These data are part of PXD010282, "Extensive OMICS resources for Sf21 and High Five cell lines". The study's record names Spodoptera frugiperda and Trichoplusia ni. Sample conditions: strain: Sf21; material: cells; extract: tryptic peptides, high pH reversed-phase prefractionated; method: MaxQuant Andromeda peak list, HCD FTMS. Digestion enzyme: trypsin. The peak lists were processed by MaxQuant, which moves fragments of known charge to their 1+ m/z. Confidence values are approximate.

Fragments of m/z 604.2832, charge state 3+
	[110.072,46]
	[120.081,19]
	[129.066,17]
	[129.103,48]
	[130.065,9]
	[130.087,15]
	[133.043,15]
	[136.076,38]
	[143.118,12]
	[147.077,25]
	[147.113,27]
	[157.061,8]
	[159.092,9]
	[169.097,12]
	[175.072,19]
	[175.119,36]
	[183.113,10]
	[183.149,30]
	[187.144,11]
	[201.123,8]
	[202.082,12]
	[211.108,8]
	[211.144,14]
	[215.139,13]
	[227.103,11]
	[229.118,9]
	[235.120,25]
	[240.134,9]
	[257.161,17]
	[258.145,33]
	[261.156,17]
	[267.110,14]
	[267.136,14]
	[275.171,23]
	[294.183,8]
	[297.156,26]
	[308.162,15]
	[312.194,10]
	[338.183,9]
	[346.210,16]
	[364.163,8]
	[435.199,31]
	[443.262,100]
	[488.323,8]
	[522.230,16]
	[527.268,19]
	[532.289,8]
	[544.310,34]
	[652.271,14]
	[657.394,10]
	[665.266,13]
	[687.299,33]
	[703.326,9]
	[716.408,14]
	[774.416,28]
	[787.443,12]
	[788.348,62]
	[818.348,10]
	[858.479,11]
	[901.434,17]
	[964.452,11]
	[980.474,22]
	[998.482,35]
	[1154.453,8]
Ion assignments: [(110.072, "Imm-H"), (129.103, "y1-H2O"), (130.087, "y1-NH3"), (147.077, "a2"), (147.113, "y1"), (157.061, "b2-H2O"), (159.092, "Imm-W"), (175.072, "b2"), (257.161, "y2-H2O"), (258.145, "y2-NH3"), (275.171, "y2"), (294.183, "internal-LTP-H2O"), (297.156, "internal-PAQ"), (312.194, "internal-LTP"), (346.210, "y3"), (364.163, "internal-PHE"), (443.262, "y4"), (544.310, "y5"), (652.271, "b6"), (657.394, "y6"), (665.266, "internal-PHEWD"), (1154.453, "b10")]
Top candidate: SSNPHEWDSNLTPAQK (prob. 99%)
Mods: none | Molecular formula: C77H115N23O28 | Error: -0.2 ppm | Cleavages seen: 8 of 15 | Observed mass: 1809.828 Da | Stretches of unproven order: N3-E6, W7-N10